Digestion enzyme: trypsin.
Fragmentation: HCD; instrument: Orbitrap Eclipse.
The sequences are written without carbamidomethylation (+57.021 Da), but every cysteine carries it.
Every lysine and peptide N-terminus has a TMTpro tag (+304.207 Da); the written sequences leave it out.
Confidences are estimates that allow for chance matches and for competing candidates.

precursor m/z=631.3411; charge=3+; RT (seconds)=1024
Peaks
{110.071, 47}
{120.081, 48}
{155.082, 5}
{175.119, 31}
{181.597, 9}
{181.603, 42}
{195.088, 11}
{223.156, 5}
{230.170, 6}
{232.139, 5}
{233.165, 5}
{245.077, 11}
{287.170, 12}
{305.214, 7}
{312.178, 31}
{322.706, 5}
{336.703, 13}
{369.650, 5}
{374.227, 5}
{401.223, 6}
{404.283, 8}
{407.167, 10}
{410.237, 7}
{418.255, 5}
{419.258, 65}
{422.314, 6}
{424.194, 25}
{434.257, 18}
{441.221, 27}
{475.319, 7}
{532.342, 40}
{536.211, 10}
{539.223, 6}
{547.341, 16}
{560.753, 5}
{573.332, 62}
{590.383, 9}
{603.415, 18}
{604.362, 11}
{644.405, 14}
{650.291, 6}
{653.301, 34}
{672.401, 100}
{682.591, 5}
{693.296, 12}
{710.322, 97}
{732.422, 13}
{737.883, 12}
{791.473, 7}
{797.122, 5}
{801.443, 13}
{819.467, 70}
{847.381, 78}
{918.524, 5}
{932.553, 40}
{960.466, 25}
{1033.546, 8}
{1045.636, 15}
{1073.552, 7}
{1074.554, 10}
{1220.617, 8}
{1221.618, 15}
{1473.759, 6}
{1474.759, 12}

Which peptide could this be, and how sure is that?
{"NPGVFLIHGPDEHR": "near certain, 99%"}

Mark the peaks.
y1 = 175.119 | y2 = 312.178 | y3 = 441.221 | y5 = 653.301 | y6 = 710.322 | y7 = 847.381 | y7++ = 424.194 | y8 = 960.466 | y9 = 1073.552 | y10 = 1220.617 | y13 = 1473.759 | b1 = 419.258 | b3 = 573.332 | b4 = 672.401 | b5 = 819.467 | b6 = 932.553 | b7 = 1045.636 | y4-NH3 = 539.223 | y6-NH3 = 693.296 | a4 = 644.405 | a5 = 791.473 | int PG = 155.082 | int HG = 195.088 | int DE = 245.077 | int HGPD = 407.167 | Imm-H = 110.071 | Imm-F = 120.081 | intact tag = 305.214

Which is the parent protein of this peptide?
Mannosyl-oligosaccharide 1,2-alpha-mannosidase IB (Man1a2, P39098), residues 86 to 99.